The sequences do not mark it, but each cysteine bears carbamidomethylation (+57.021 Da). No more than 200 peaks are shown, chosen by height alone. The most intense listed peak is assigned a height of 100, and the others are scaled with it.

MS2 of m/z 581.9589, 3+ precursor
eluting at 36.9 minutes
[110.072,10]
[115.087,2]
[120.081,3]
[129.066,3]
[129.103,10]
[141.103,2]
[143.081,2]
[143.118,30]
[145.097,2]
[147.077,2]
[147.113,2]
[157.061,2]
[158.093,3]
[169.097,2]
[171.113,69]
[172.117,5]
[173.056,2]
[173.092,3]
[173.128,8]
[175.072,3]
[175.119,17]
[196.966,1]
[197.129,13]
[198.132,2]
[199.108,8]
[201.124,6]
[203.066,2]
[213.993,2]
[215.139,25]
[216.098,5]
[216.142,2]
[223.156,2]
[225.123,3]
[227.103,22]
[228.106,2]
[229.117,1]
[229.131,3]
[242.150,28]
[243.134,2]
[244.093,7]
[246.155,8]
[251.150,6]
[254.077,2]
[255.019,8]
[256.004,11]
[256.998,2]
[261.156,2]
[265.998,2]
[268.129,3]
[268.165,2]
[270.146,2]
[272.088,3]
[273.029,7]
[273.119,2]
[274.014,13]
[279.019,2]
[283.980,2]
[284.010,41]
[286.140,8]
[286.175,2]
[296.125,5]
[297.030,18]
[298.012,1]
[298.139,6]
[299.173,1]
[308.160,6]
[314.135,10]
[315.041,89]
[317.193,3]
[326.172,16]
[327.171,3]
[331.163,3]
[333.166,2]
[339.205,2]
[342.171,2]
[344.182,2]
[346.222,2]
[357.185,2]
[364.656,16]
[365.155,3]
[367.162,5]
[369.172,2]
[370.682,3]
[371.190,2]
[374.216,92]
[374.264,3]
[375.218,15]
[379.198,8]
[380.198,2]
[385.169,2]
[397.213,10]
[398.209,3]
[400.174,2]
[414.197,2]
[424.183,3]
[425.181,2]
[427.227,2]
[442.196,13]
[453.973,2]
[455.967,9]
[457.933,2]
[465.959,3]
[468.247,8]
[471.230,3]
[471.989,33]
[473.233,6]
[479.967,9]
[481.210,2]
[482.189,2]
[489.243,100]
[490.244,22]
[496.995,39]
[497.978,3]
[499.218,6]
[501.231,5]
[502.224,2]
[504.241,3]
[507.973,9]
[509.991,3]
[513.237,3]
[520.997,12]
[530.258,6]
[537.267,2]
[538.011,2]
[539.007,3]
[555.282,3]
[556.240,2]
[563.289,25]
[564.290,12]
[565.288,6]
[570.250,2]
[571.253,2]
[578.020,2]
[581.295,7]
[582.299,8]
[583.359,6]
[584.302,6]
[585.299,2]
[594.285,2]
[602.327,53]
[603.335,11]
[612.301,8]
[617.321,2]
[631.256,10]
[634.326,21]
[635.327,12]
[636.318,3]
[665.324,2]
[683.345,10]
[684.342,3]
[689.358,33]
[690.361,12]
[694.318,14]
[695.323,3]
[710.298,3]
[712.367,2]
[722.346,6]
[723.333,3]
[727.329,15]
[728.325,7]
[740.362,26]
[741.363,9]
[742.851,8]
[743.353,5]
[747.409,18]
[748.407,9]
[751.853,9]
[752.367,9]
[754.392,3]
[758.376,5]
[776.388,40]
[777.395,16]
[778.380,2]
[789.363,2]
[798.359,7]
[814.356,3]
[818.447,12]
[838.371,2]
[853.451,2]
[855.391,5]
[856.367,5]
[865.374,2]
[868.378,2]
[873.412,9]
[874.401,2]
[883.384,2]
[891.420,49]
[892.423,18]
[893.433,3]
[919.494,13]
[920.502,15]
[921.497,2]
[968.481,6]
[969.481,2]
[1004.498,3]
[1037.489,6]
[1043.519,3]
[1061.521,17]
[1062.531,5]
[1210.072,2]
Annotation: y1 +R at 175.119, y2 +A at 246.155, y3 +A at 317.193, y4 +G at 374.216, y5 +D at 489.243, y6 +L at 602.327, y7 +S at 689.358, y8 +S at 776.388, y9 +D at 891.420, y10 +L at 1004.498, y11 +G at 1061.521, y15++ at 751.853, b2 +VA at 171.113, b3 +A at 242.150, b4 +P at 339.205, b5 +E at 468.247, b6 +S at 555.282, b7 +Q at 683.345, b8 +G at 740.362, b9 +L at 853.451, b10 +D at 968.481, y1-NH3 at 158.093, y2-NH3 at 229.131, y4-NH3 at 357.185, y5-H2O at 471.230, y8-H2O at 758.376, y9-H2O at 873.412, y9-NH3 at 874.401, y11-H2O at 1043.519, y14-H2O++ at 694.318, y15-H2O++ at 742.851, y16-H2O++ at 778.380, b6-H2O at 537.267, b7-H2O at 665.324, b8-H2O at 722.346, b8-NH3 at 723.333, b11-H2O at 1037.489, a2 at 143.118, a8 at 712.367, int AA-CO at 115.087, int GA at 129.066, int AP-CO at 141.103, int AA at 143.081, int SS-CO at 147.077, int SS-H2O at 157.061, int AP at 169.097, int DG at 173.056, int SL-CO at 173.128, int SS at 175.072, int PE-CO at 199.108, int SL at 201.124, int DS at 203.066, int SQ at 216.098, int PE at 227.103, int LD at 229.117, int DGA at 244.093, int SQG at 273.119, int GLD at 286.140, int PES-H2O at 296.125, int APE at 298.139, int QGL at 299.173, int PES at 314.135, int QGLD at 414.197, int PESQ at 442.196, int PESQG at 499.218, int PESQGL at 612.301, b2 13C at 172.117, int PE 13C at 228.106, y4 13C at 375.218, y5 13C at 490.244, y6 13C at 603.335, y7 13C at 690.361, b8 13C at 741.363, y15-H2O++ 13C at 743.353, y8 13C at 777.395, y9 13C at 892.423, y9 13C2 at 893.433, b10 13C at 969.481, y11 13C at 1062.531
Interpretation: VAAPESQGLDSSLDGAAR
Est. probability: 0.99
Mods: none
Calculated monoisotopic mass: 1742.8435 Da
Mass error: +6.5 ppm

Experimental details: Sampled organism(s): Homo sapiens. Spectra were acquired by HCD fragmentation.